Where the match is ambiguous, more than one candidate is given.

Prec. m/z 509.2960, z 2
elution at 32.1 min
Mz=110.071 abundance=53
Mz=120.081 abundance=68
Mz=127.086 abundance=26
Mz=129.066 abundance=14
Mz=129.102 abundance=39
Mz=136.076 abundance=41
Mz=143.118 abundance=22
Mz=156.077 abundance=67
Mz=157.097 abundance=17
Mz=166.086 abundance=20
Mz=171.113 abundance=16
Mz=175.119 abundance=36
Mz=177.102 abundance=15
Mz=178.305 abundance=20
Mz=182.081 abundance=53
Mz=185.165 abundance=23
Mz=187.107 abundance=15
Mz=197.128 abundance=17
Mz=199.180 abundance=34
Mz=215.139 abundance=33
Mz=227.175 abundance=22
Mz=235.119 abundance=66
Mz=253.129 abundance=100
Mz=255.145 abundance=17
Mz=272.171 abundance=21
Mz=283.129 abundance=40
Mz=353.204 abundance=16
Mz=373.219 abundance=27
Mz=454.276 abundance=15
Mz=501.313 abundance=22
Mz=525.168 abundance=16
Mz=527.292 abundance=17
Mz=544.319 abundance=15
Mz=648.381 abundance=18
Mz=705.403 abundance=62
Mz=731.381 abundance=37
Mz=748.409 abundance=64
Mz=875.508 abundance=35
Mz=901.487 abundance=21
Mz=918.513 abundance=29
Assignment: no reliable match

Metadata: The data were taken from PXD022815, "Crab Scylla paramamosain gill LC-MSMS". Sample from Scylla paramamosain. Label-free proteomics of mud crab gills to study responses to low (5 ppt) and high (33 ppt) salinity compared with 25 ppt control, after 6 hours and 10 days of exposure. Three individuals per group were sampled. Digestion protease: trypsin. Fragmentation: HCD; instrument: Orbitrap Fusion Lumos.